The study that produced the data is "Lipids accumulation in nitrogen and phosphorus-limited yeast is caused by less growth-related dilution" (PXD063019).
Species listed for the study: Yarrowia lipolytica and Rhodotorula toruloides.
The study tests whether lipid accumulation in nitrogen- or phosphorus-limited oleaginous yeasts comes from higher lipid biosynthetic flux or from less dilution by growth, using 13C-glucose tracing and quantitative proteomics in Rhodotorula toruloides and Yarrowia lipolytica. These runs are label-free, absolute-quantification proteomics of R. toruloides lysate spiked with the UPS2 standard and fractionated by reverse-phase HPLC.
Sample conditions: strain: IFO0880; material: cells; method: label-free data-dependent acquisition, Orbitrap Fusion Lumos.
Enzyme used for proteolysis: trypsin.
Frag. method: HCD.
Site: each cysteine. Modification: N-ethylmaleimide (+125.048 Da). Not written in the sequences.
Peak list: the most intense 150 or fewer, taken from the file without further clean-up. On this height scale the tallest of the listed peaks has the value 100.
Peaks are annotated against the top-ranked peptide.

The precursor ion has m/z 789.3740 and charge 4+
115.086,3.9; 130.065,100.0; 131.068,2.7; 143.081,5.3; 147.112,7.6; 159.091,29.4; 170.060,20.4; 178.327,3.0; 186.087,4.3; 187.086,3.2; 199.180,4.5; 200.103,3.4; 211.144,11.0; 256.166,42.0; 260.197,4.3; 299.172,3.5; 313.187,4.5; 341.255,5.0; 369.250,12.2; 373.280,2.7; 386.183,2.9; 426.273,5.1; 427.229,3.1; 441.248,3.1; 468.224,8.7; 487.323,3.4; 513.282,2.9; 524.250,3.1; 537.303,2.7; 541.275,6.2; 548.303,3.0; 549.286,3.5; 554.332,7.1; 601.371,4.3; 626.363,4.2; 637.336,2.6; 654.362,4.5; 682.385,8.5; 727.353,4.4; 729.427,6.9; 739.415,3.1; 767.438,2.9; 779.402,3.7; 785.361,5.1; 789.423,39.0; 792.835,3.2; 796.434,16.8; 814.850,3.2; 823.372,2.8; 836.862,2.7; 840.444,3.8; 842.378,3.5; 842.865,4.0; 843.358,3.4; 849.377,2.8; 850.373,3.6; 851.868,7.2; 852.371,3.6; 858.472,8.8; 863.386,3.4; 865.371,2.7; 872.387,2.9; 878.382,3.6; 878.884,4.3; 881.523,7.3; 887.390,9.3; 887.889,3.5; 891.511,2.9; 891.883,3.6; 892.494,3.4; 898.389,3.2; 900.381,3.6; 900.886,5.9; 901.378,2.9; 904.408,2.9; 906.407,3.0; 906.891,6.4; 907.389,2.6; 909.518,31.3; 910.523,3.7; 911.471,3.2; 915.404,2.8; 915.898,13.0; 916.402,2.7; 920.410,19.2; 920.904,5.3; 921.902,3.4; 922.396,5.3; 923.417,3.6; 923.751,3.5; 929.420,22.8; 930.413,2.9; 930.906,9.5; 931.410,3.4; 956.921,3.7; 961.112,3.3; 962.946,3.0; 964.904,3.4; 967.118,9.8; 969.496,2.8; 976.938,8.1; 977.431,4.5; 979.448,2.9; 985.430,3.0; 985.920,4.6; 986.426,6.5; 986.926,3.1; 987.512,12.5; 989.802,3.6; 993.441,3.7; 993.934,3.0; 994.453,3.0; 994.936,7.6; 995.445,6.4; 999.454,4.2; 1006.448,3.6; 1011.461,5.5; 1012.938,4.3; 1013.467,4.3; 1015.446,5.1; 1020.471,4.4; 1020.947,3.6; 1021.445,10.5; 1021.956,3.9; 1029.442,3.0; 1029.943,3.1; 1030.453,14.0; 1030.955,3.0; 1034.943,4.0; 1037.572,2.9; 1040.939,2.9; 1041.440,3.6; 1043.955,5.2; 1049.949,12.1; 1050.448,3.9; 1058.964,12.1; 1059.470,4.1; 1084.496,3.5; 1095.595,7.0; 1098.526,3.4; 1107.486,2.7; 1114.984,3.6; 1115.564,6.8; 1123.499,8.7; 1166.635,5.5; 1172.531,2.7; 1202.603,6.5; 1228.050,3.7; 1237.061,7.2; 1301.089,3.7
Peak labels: no ion series assigned
Sequence: unassigned